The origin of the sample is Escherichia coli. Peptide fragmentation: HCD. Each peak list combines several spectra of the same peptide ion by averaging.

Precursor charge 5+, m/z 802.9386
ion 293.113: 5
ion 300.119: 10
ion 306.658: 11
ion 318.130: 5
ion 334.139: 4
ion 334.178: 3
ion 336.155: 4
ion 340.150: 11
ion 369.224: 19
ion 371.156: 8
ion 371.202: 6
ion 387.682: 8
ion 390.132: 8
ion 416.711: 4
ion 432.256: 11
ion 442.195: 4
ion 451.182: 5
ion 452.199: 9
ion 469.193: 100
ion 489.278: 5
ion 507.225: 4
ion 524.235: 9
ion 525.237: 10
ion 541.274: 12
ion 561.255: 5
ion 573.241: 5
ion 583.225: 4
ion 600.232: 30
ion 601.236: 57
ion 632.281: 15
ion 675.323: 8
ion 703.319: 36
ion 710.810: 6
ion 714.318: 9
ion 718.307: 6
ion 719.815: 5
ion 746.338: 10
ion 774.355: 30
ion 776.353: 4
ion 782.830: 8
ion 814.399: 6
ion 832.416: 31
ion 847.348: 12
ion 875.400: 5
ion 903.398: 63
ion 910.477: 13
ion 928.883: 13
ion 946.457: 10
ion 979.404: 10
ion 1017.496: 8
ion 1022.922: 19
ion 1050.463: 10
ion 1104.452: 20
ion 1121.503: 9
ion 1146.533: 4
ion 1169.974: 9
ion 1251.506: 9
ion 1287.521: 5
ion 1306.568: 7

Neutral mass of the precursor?
4009.657 Da, where the mass equals 5 times (m/z − 1.00728).

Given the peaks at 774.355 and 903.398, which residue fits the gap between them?
Spacing 129.043 -> glutamate (E), residue mass 129.043.

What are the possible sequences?
RVDTC(+57.02)AAEFATDTAYMYSTYEEEC(+57.02)EANPSTDREK (very strong, 99%)

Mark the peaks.
internal YE = 293.113, internal TDT-H2O = 300.119, internal TDT = 318.130, internal TAY = 336.155, b3 = 371.202, b7^2+ = 387.682, y7^2+ = 416.711, y3 = 432.256, internal DTAY = 451.182, b8^2+ = 452.199, b10^2+ = 561.255, b5 = 632.281, a6 = 675.323, b6 = 703.319, b13-H2O^2+ = 710.810, y12^2+ = 718.307, b13^2+ = 719.815, b7 = 774.355, y13^2+ = 782.830, y7-H2O = 814.399, y7 = 832.416, y14^2+ = 847.348, a8 = 875.400, b8 = 903.398, y15^2+ = 928.883, y8 = 946.457, y16^2+ = 979.404, y9 = 1017.496, y17^2+ = 1022.922, b9 = 1050.463, y18^2+ = 1104.452, b10 = 1121.503, y10 = 1146.533, y19^2+ = 1169.974, y20^2+ = 1251.506, y11 = 1306.568

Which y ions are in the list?
y3, y7, y8, y9, y10, y11, y12, y13, y14, y15, y16, y17, y18, y19 and y20.